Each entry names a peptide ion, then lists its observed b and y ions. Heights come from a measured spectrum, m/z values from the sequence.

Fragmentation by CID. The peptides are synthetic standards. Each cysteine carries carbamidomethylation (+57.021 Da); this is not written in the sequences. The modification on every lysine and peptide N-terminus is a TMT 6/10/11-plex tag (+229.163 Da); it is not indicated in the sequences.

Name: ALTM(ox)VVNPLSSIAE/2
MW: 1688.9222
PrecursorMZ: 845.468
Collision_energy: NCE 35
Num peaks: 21
301.207 3 b1
414.291 7 b2
419.214 3 y4
506.246 3 y5
515.339 3 b3
619.330 27 y6
662.374 100 b4
716.383 47 y7
761.443 17 b5
830.425 43 y8
860.511 63 b6
929.494 7 y9
974.554 80 b7
1028.562 7 y10
1071.607 27 b8
1175.598 3 y11
1184.691 13 b9
1271.723 10 b10
1276.645 7 y12
1358.755 3 b11
1389.729 7 y13

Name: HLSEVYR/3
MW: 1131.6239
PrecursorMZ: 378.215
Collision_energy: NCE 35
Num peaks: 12
175.119 5 y1
284.176 31 b3++
338.182 21 y2
348.698 81 b4++
367.229 2 b1
398.232 12 b5++
437.251 87 y3
479.763 1 b6++
480.313 1 b2
566.293 100 y4
567.345 41 b3
696.388 1 b4

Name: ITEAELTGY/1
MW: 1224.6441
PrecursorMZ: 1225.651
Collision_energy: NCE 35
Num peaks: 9
343.254 1 b1
444.302 5 b2
573.345 27 b3
644.382 26 b4
773.424 100 b5
883.404 1 y8
886.508 90 b6
987.556 75 b7
1044.578 33 b8

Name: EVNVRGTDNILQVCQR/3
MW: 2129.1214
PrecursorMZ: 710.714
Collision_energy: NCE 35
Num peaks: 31
359.213 4 b1
402.213 1 y6++
414.250 7 b5++
458.281 1 b2
463.208 9 y3
493.285 2 b7++
550.799 100 b8++
562.277 5 y4
572.324 6 b3
607.820 7 b9++
623.814 2 y10++
652.325 2 y11++
664.362 6 b10++
671.393 6 b4
690.335 30 y5
720.904 6 b11++
730.375 2 y12++
779.910 2 y13++
784.933 21 b12++
803.419 10 y6
827.494 1 b5
834.468 10 b13++
836.931 2 y14++
886.465 6 y15++
914.483 6 b14++
916.503 4 y7
978.512 11 b15++
985.563 2 b7
1030.546 35 y8
1145.573 1 y9
1303.642 2 y11